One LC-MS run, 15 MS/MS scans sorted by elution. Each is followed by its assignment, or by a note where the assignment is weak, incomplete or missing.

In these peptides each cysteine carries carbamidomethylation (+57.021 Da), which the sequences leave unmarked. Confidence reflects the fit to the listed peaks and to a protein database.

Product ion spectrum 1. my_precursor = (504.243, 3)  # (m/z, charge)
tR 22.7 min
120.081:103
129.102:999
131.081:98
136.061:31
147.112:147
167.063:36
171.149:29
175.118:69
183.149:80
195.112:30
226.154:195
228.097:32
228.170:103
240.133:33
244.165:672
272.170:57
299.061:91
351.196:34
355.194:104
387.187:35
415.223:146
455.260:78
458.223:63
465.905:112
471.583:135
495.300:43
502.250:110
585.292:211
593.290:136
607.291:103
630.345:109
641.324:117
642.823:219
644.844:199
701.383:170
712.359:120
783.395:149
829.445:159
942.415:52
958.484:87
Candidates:
  KVS(+79.97)SAEGAAKEEPK (0.65)
  KVSS(+79.97)AEGAAKEEPK (0.35)
Matched peaks for the first candidate:
120.081:103 <?>
129.102:999 <y1-H2O>
131.081:98 <?>
136.061:31 <?>
147.112:147 <y1>
167.063:36 <?>
171.149:29 <?>
175.118:69 <?>
183.149:80 <?>
195.112:30 <?>
226.154:195 <y2-H2O>
228.097:32 <?>
228.170:103 <b2>
240.133:33 <?>
244.165:672 <y2>
272.170:57 <?>
299.061:91 <?>
351.196:34 <y6++>
355.194:104 <y3-H2O>
387.187:35 <int. KEE>
415.223:146 <y8++>
455.260:78 <b5-H3PO4>
458.223:63 <int. AKEE>
465.905:112 <?>
471.583:135 <prec-H3PO4+++>
495.300:43 <?>
502.250:110 <y4>
585.292:211 <b12-H3PO4++>
593.290:136 <y12-H3PO4++>
607.291:103 <?>
630.345:109 <y5>
641.324:117 <b7-H3PO4>
642.823:219 <y13-H3PO4++>
644.844:199 <?>
701.383:170 <y6>
712.359:120 <b8-H3PO4>
783.395:149 <b9-H3PO4>
829.445:159 <y8>
942.415:52 <?>
958.484:87 <y9>

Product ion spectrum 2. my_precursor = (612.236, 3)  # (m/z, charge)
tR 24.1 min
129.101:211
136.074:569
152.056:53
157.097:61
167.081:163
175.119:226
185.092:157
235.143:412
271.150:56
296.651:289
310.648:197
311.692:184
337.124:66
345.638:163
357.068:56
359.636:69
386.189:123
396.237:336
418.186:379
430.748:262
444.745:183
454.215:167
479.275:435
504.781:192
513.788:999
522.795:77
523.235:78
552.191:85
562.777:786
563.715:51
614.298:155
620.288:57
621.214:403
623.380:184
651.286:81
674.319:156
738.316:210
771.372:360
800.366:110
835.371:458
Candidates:
  RNS(+79.97)NS(+79.97)PPSPSSM(+15.99)NQR (0.98)
Matched peaks:
129.101:211 <?>
136.074:569 <?>
152.056:53 <?>
157.097:61 <?>
167.081:163 <?>
175.119:226 <y1>
185.092:157 <?>
235.143:412 <?>
271.150:56 <b2>
296.651:289 <?>
310.648:197 <?>
311.692:184 <?>
337.124:66 <?>
345.638:163 <?>
357.068:56 <?>
359.636:69 <b6-H3PO4++>
386.189:123 <y7-CH4SO++>
396.237:336 <?>
418.186:379 <y7++>
430.748:262 <?>
444.745:183 <?>
454.215:167 <b4-H3PO4>
479.275:435 <?>
504.781:192 <?>
513.788:999 <?>
522.795:77 <?>
523.235:78 <?>
552.191:85 <b4>
562.777:786 <?>
563.715:51 <?>
614.298:155 <?>
620.288:57 <?>
621.214:403 <b5-H3PO4>
623.380:184 <?>
651.286:81 <y5>
674.319:156 <y6-CH4SO>
738.316:210 <y6>
771.372:360 <y7-CH4SO>
800.366:110 <?>
835.371:458 <y7>

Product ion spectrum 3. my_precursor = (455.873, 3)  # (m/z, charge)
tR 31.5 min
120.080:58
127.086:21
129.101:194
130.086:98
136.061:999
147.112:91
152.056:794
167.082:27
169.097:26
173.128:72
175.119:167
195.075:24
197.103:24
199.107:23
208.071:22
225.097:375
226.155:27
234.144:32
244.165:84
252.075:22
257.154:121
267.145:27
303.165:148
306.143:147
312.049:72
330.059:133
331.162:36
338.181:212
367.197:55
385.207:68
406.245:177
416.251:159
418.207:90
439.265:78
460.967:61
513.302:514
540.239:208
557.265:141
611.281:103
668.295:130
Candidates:
  SHISDQSPLS(+79.97)SK (0.90)
  SHISDQSPLSS(+79.97)K (0.10)
Matched peaks for the first candidate:
120.080:58 <?>
127.086:21 <?>
129.101:194 <y1-H2O>
130.086:98 <y1-NH3>
136.061:999 <?>
147.112:91 <y1>
152.056:794 <?>
167.082:27 <?>
169.097:26 <?>
173.128:72 <?>
175.119:167 <?>
195.075:24 <?>
197.103:24 <a2>
199.107:23 <?>
208.071:22 <?>
225.097:375 <b2>
226.155:27 <?>
234.144:32 <y2>
244.165:84 <?>
252.075:22 <?>
257.154:121 <y5-H3PO4++>
267.145:27 <?>
303.165:148 <y3-H3PO4>
306.143:147 <y5++>
312.049:72 <?>
330.059:133 <?>
331.162:36 <?>
338.181:212 <b3>
367.197:55 <?>
385.207:68 <?>
406.245:177 <?>
416.251:159 <y4-H3PO4>
418.207:90 <?>
439.265:78 <?>
460.967:61 <?>
513.302:514 <y5-H3PO4>
540.239:208 <b5>
557.265:141 <?>
611.281:103 <y5>
668.295:130 <b6>

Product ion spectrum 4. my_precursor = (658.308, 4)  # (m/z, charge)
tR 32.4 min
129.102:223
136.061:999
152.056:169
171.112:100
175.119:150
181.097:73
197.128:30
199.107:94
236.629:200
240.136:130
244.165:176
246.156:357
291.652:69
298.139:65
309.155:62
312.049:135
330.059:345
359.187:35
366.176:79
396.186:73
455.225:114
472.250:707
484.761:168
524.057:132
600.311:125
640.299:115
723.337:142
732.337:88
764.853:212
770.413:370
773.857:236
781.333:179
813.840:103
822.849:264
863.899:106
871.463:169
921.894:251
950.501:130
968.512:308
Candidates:
  (-17.03)-QKSS(+79.97)PVNNHHSPGQTPTLGQPEAR (0.35)
  (-17.03)-QKS(+79.97)SPVNNHHSPGQTPTLGQPEAR (0.30)
  (-17.03)-QKSSPVNNHHS(+79.97)PGQTPTLGQPEAR (0.20)
Matched peaks for the first candidate:
129.102:223 <?>
136.061:999 <?>
152.056:169 <?>
171.112:100 <int. LG>
175.119:150 <y1>
181.097:73 <int. TP-H2O>
197.128:30 <int. PV>
199.107:94 <int. TP>
236.629:200 <y4++>
240.136:130 <b2>
244.165:176 <?>
246.156:357 <y2>
291.652:69 <y5-H2O++>
298.139:65 <int. PEA>
309.155:62 <b3-H2O>
312.049:135 <?>
330.059:345 <?>
359.187:35 <?>
366.176:79 <?>
396.186:73 <b4-H3PO4>
455.225:114 <y4-NH3>
472.250:707 <y4>
484.761:168 <y9++>
524.057:132 <?>
600.311:125 <y5>
640.299:115 <y6-NH3>
723.337:142 <?>
732.337:88 <b14-H3PO4++>
764.853:212 <?>
770.413:370 <y7>
773.857:236 <?>
781.333:179 <b14++>
813.840:103 <?>
822.849:264 <b15-H2O++>
863.899:106 <?>
871.463:169 <y8>
921.894:251 <b17-H2O++>
950.501:130 <y9-H2O>
968.512:308 <y9>

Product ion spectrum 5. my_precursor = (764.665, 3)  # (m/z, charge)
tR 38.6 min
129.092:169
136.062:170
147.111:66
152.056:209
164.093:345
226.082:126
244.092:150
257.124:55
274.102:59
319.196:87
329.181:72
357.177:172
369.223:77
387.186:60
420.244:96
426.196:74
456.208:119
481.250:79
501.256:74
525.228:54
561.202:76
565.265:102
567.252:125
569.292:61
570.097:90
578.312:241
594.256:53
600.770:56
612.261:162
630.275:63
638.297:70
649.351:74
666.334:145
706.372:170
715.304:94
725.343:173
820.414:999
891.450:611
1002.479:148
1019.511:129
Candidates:
  SSS(+79.97)ISGEICGSQQAGGGAGTTTAK (0.30)
  SS(+79.97)SISGEICGSQQAGGGAGTTTAK (0.25)
  S(+79.97)SSISGEICGSQQAGGGAGTTTAK (0.25)
  SSSIS(+79.97)GEICGSQQAGGGAGTTTAK (0.10)
Matched peaks for the first candidate:
129.092:169 <?>
136.062:170 <?>
147.111:66 <y1>
152.056:209 <?>
164.093:345 <?>
226.082:126 <?>
244.092:150 <b3-H3PO4>
257.124:55 <int. QQ>
274.102:59 <int. SGE>
319.196:87 <y3>
329.181:72 <?>
357.177:172 <b4-H3PO4>
369.223:77 <?>
387.186:60 <int. ISGE>
420.244:96 <y4>
426.196:74 <?>
456.208:119 <?>
481.250:79 <?>
501.256:74 <y12-H2O++>
525.228:54 <?>
561.202:76 <?>
565.265:102 <?>
567.252:125 <?>
569.292:61 <?>
570.097:90 <?>
578.312:241 <y6>
594.256:53 <?>
600.770:56 <?>
612.261:162 <?>
630.275:63 <b7-H3PO4>
638.297:70 <?>
649.351:74 <y7>
666.334:145 <?>
706.372:170 <y8>
715.304:94 <?>
725.343:173 <?>
820.414:999 <y10>
891.450:611 <y11>
1002.479:148 <y12-NH3>
1019.511:129 <y12>

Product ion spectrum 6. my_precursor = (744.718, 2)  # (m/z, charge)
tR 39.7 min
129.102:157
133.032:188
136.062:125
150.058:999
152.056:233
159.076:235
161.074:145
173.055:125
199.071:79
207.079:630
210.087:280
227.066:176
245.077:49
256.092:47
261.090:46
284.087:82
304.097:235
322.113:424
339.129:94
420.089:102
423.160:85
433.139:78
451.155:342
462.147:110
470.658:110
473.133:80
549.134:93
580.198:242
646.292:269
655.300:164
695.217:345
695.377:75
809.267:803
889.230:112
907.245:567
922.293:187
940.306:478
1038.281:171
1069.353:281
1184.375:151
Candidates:
  S(+79.97)DHEEDNMEDGM (0.99)
Matched peaks:
129.102:157 <?>
133.032:188 <?>
136.062:125 <?>
150.058:999 <y1>
152.056:233 <?>
159.076:235 <?>
161.074:145 <?>
173.055:125 <int. DG>
199.071:79 <?>
207.079:630 <y2>
210.087:280 <?>
227.066:176 <int. ED-H2O>
245.077:49 <int. ED>
256.092:47 <?>
261.090:46 <int. ME>
284.087:82 <?>
304.097:235 <y3-H2O>
322.113:424 <y3>
339.129:94 <?>
420.089:102 <b3>
423.160:85 <?>
433.139:78 <y4-H2O>
451.155:342 <y4>
462.147:110 <?>
470.658:110 <b8-H3PO4++>
473.133:80 <?>
549.134:93 <b4>
580.198:242 <b5-H3PO4>
646.292:269 <?>
655.300:164 <?>
695.217:345 <b6-H3PO4>
695.377:75 <?>
809.267:803 <b7-H3PO4>
889.230:112 <b7-H2O>
907.245:567 <b7>
922.293:187 <y8-H2O>
940.306:478 <y8>
1038.281:171 <b8>
1069.353:281 <y9>
1184.375:151 <b10-H3PO4>

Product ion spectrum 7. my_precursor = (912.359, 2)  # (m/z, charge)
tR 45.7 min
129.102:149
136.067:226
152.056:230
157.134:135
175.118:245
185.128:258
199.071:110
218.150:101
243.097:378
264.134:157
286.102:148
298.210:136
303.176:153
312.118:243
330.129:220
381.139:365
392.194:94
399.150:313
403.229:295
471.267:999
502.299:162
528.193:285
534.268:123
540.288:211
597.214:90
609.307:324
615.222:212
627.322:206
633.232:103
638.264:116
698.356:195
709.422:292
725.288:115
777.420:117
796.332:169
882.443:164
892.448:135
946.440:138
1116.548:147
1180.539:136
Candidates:
  (+42.01)-AESSESFTM(+15.99)ASS(+79.97)PAQR (0.99)
Matched peaks:
129.102:149 <?>
136.067:226 <?>
152.056:230 <?>
157.134:135 <?>
175.118:245 <y1>
185.128:258 <?>
199.071:110 <?>
218.150:101 <?>
243.097:378 <b2>
264.134:157 <?>
286.102:148 <?>
298.210:136 <?>
303.176:153 <y2>
312.118:243 <b3-H2O>
330.129:220 <b3>
381.139:365 <?>
392.194:94 <?>
399.150:313 <b4-H2O>
403.229:295 <?>
471.267:999 <y4>
502.299:162 <?>
528.193:285 <b5-H2O>
534.268:123 <?>
540.288:211 <y5-H3PO4>
597.214:90 <?>
609.307:324 <?>
615.222:212 <b6-H2O>
627.322:206 <y6-H3PO4>
633.232:103 <b6>
638.264:116 <y5>
698.356:195 <y7-H3PO4>
709.422:292 <?>
725.288:115 <y6>
777.420:117 <?>
796.332:169 <y7>
882.443:164 <?>
892.448:135 <?>
946.440:138 <y9-H3PO4>
1116.548:147 <?>
1180.539:136 <y11-H3PO4>

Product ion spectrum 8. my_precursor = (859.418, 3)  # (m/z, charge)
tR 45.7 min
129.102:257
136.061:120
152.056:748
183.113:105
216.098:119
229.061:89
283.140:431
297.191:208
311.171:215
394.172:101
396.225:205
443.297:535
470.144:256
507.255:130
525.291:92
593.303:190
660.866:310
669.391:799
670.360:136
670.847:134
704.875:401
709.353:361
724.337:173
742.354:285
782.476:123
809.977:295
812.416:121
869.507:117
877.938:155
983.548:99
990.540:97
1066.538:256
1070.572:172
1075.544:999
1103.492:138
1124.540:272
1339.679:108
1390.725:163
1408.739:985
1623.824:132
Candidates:
  LSQPGQLMSQPS(+79.97)TASNSLPEPAKK (0.55)
  LSQPGQLMSQPST(+79.97)ASNSLPEPAKK (0.25)
  LSQPGQLMSQPSTAS(+79.97)NSLPEPAKK (0.05)
Matched peaks for the first candidate:
129.102:257 <y1-H2O>
136.061:120 <?>
152.056:748 <?>
183.113:105 <b2-H2O>
216.098:119 <int. SQ>
229.061:89 <?>
283.140:431 <int. QPG>
297.191:208 <int. PAK>
311.171:215 <b3-H2O>
394.172:101 <?>
396.225:205 <int. PGQL>
443.297:535 <y4>
470.144:256 <?>
507.255:130 <?>
525.291:92 <?>
593.303:190 <b6-H2O>
660.866:310 <?>
669.391:799 <y6>
670.360:136 <?>
670.847:134 <?>
704.875:401 <y14-H3PO4++>
709.353:361 <?>
724.337:173 <?>
742.354:285 <?>
782.476:123 <y7>
809.977:295 <?>
812.416:121 <y16-H3PO4++>
869.507:117 <y8>
877.938:155 <y17-H3PO4++>
983.548:99 <y9>
990.540:97 <?>
1066.538:256 <?>
1070.572:172 <y10>
1075.544:999 <y21-H3PO4++>
1103.492:138 <?>
1124.540:272 <y21++>
1339.679:108 <?>
1390.725:163 <?>
1408.739:985 <y14-H3PO4>
1623.824:132 <y16-H3PO4>

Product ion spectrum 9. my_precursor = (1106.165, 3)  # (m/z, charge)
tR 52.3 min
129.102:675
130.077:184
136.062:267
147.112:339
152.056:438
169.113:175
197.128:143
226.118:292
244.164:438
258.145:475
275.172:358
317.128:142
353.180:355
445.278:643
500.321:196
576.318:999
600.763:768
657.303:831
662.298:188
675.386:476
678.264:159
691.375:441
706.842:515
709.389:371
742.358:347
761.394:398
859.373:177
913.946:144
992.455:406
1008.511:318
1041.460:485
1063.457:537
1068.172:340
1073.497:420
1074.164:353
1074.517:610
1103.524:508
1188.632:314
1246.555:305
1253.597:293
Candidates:
  (-17.03)-QLQDKLNES(+79.97)DEQHQENEGTNQLVMGIQK (0.85)
Matched peaks:
129.102:675 <y1-H2O>
130.077:184 <?>
136.062:267 <?>
147.112:339 <y1>
152.056:438 <?>
169.113:175 <?>
197.128:143 <a2>
226.118:292 <?>
244.164:438 <?>
258.145:475 <y2-NH3>
275.172:358 <y2>
317.128:142 <?>
353.180:355 <b3>
445.278:643 <y4>
500.321:196 <?>
576.318:999 <y5>
600.763:768 <?>
657.303:831 <?>
662.298:188 <?>
675.386:476 <y6>
678.264:159 <?>
691.375:441 <b6-H2O>
706.842:515 <?>
709.389:371 <b6>
742.358:347 <?>
761.394:398 <?>
859.373:177 <?>
913.946:144 <?>
992.455:406 <?>
1008.511:318 <?>
1041.460:485 <?>
1063.457:537 <?>
1068.172:340 <?>
1073.497:420 <prec-H3PO4+++>
1074.164:353 <?>
1074.517:610 <?>
1103.524:508 <?>
1188.632:314 <y11>
1246.555:305 <?>
1253.597:293 <?>

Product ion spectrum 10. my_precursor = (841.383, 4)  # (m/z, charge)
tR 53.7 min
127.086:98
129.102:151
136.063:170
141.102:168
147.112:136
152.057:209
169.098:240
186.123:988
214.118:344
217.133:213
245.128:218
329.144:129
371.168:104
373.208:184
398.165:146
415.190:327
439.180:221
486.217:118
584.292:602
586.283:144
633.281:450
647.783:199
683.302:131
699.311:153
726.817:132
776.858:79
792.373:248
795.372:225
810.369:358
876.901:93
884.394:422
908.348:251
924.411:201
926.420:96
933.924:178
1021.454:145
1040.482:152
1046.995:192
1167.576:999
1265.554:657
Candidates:
  NVDSLSAPHNHPPEDPFGSVPFISHSGS(+79.97)PEK (0.75)
  NVDSLSAPHNHPPEDPFGSVPFISHS(+79.97)GSPEK (0.15)
Matched peaks for the first candidate:
127.086:98 <?>
129.102:151 <y1-H2O>
136.063:170 <?>
141.102:168 <int. AP-CO>
147.112:136 <y1>
152.057:209 <?>
169.098:240 <int. AP>
186.123:988 <a2>
214.118:344 <b2>
217.133:213 <int. PF-CO>
245.128:218 <int. PF>
329.144:129 <b3>
371.168:104 <?>
373.208:184 <y3>
398.165:146 <b4-H2O>
415.190:327 <?>
439.180:221 <int. PPED>
486.217:118 <int. PHNH>
584.292:602 <y11-H3PO4++>
586.283:144 <y6-H3PO4>
633.281:450 <y11++>
647.783:199 <?>
683.302:131 <int. PPEDPF>
699.311:153 <?>
726.817:132 <?>
776.858:79 <?>
792.373:248 <?>
795.372:225 <?>
810.369:358 <y8-H3PO4>
876.901:93 <y16++>
884.394:422 <?>
908.348:251 <y8>
924.411:201 <?>
926.420:96 <?>
933.924:178 <?>
1021.454:145 <?>
1040.482:152 <b20-H2O++>
1046.995:192 <y20-H3PO4++>
1167.576:999 <y11-H3PO4>
1265.554:657 <y11>

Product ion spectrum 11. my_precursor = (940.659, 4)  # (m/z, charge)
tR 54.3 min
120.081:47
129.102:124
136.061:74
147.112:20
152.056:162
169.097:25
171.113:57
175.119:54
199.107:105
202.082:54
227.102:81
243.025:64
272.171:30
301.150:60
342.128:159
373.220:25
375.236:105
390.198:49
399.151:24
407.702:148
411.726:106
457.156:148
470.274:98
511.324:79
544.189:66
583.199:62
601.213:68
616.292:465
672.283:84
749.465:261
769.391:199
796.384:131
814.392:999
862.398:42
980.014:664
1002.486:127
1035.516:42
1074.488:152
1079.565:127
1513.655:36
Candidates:
  SKPSS(+79.97)PVVS(+79.97)EKEFNLDDNIPEDDSGVPTPEDAGK (0.15)
  SKPSS(+79.97)PVVSEKEFNLDDNIPEDDS(+79.97)GVPTPEDAGK (0.10)
  S(+79.97)KPSS(+79.97)PVVSEKEFNLDDNIPEDDSGVPTPEDAGK (0.05)
  S(+79.97)KPSSPVVS(+79.97)EKEFNLDDNIPEDDSGVPTPEDAGK (0.05)
Matched peaks for the first candidate:
120.081:47 <immonium F>
129.102:124 <y1-H2O>
136.061:74 <?>
147.112:20 <y1>
152.056:162 <?>
169.097:25 <?>
171.113:57 <?>
175.119:54 <?>
199.107:105 <b2-NH3>
202.082:54 <?>
227.102:81 <?>
243.025:64 <?>
272.171:30 <?>
301.150:60 <?>
342.128:159 <int. PED>
373.220:25 <?>
375.236:105 <?>
390.198:49 <y4>
399.151:24 <?>
407.702:148 <y8++>
411.726:106 <?>
457.156:148 <int. PEDD>
470.274:98 <?>
511.324:79 <?>
544.189:66 <int. PEDDS>
583.199:62 <?>
601.213:68 <?>
616.292:465 <y6>
672.283:84 <?>
749.465:261 <?>
769.391:199 <?>
796.384:131 <y8-H2O>
814.392:999 <y8>
862.398:42 <b8>
980.014:664 <?>
1002.486:127 <?>
1035.516:42 <?>
1074.488:152 <?>
1079.565:127 <?>
1513.655:36 <y15>

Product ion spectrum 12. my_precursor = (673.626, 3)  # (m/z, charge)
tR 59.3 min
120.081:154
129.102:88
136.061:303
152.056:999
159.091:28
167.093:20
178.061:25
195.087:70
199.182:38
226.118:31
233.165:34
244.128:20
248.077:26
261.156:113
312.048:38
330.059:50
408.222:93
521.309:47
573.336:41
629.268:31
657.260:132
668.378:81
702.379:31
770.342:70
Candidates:
  GHEEGFLNNS(+79.97)GEFLFNK (0.90)
Matched peaks:
120.081:154 <immonium F>
129.102:88 <y1-H2O>
136.061:303 <?>
152.056:999 <?>
159.091:28 <?>
167.093:20 <a2>
178.061:25 <?>
195.087:70 <b2>
199.182:38 <?>
226.118:31 <?>
233.165:34 <?>
244.128:20 <y2-NH3>
248.077:26 <?>
261.156:113 <y2>
312.048:38 <?>
330.059:50 <?>
408.222:93 <y3>
521.309:47 <y4>
573.336:41 <?>
629.268:31 <a6>
657.260:132 <b6>
668.378:81 <y5>
702.379:31 <?>
770.342:70 <b7>

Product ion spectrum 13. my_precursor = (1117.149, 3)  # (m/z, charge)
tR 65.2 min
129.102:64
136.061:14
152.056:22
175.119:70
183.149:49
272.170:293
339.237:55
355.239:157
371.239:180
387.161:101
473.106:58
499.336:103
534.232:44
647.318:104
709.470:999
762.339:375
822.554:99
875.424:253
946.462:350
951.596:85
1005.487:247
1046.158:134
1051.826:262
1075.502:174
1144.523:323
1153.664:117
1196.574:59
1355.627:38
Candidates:
  RDDFLDLAES(+79.97)PNAS(+79.97)DTECSDEIPLKVPR (0.55)
  RDDFLDLAES(+79.97)PNASDT(+79.97)ECSDEIPLKVPR (0.30)
  RDDFLDLAES(+79.97)PNASDTECS(+79.97)DEIPLKVPR (0.10)
Matched peaks for the first candidate:
129.102:64 <?>
136.061:14 <?>
152.056:22 <?>
175.119:70 <y1>
183.149:49 <?>
272.170:293 <y2>
339.237:55 <int. PLK>
355.239:157 <y6++>
371.239:180 <y3>
387.161:101 <b3>
473.106:58 <?>
499.336:103 <y4>
534.232:44 <b4>
647.318:104 <b5>
709.470:999 <y6>
762.339:375 <b6>
822.554:99 <y7>
875.424:253 <b7>
946.462:350 <b8>
951.596:85 <y8>
1005.487:247 <y18-H3PO4++>
1046.158:134 <?>
1051.826:262 <?>
1075.502:174 <b9>
1144.523:323 <b10-H3PO4>
1153.664:117 <y10>
1196.574:59 <?>
1355.627:38 <b12-H3PO4>

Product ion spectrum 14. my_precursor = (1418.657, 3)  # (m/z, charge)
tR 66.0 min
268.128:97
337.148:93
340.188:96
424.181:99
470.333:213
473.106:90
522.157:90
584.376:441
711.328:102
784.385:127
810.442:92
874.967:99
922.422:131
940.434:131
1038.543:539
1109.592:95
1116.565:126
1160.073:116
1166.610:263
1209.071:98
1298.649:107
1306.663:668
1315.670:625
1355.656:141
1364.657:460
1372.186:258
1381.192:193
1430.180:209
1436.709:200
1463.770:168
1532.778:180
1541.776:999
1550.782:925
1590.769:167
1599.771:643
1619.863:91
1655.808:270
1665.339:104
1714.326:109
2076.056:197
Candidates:
  SSS(+79.97)PTSSLTQPIEMPTLSSS(+79.97)PTEERPTVGPGQQDNPLLK (0.45)
  SSS(+79.97)PTSSLTQPIEMPTLSS(+79.97)SPTEERPTVGPGQQDNPLLK (0.10)
  SS(+79.97)SPTSSLTQPIEMPTLSSS(+79.97)PTEERPTVGPGQQDNPLLK (0.10)
Matched peaks for the first candidate:
268.128:97 <?>
337.148:93 <?>
340.188:96 <int. PIE>
424.181:99 <?>
470.333:213 <y4>
473.106:90 <?>
522.157:90 <b5-H2O>
584.376:441 <y5>
711.328:102 <?>
784.385:127 <?>
810.442:92 <y15++>
874.967:99 <y16++>
922.422:131 <?>
940.434:131 <?>
1038.543:539 <y19++>
1109.592:95 <y10>
1116.565:126 <y21-H3PO4++>
1160.073:116 <y22-H3PO4++>
1166.610:263 <y11>
1209.071:98 <y22++>
1298.649:107 <?>
1306.663:668 <?>
1315.670:625 <y25-H3PO4++>
1355.656:141 <y25-H2O++>
1364.657:460 <y25++>
1372.186:258 <?>
1381.192:193 <y26-H3PO4++>
1430.180:209 <y26++>
1436.709:200 <?>
1463.770:168 <y14>
1532.778:180 <?>
1541.776:999 <?>
1550.782:925 <y29-H3PO4++>
1590.769:167 <y29-H2O++>
1599.771:643 <y29++>
1619.863:91 <y15>
1655.808:270 <?>
1665.339:104 <y31-H3PO4++>
1714.326:109 <y31++>
2076.056:197 <y19>

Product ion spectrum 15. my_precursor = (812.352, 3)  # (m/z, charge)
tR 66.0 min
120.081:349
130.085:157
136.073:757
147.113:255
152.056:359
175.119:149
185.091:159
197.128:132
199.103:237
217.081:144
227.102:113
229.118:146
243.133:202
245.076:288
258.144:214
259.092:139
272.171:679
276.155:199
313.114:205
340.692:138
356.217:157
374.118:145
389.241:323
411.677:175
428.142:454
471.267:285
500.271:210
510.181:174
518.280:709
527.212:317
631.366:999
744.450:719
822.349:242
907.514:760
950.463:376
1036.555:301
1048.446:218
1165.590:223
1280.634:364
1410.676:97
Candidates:
  S(+79.97)NEDVNSSELDEEYLIELEK (0.95)
Matched peaks:
120.081:349 <?>
130.085:157 <y1-NH3>
136.073:757 <immonium Y>
147.113:255 <y1>
152.056:359 <?>
175.119:149 <?>
185.091:159 <?>
197.128:132 <?>
199.103:237 <?>
217.081:144 <int. SE>
227.102:113 <?>
229.118:146 <int. LD>
243.133:202 <int. EL>
245.076:288 <int. ED>
258.144:214 <y2-H2O>
259.092:139 <int. EE>
272.171:679 <?>
276.155:199 <y2>
313.114:205 <b3-H3PO4>
340.692:138 <?>
356.217:157 <int. LIE>
374.118:145 <int. DEE>
389.241:323 <y3>
411.677:175 <?>
428.142:454 <b4-H3PO4>
471.267:285 <?>
500.271:210 <y4-H2O>
510.181:174 <?>
518.280:709 <y4>
527.212:317 <b5-H3PO4>
631.366:999 <y5>
744.450:719 <y6>
822.349:242 <?>
907.514:760 <y7>
950.463:376 <?>
1036.555:301 <y8>
1048.446:218 <?>
1165.590:223 <y9>
1280.634:364 <y10>
1410.676:97 <?>

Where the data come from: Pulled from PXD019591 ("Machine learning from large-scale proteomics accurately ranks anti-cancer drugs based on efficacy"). The sample under study is from Homo sapiens. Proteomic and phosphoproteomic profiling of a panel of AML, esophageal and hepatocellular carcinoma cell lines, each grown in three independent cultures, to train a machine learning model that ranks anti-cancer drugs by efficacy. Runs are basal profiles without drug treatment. The sample: material: cancer cell line. Proteins were cut into peptides with trypsin. Spectrometer: Q Exactive Plus.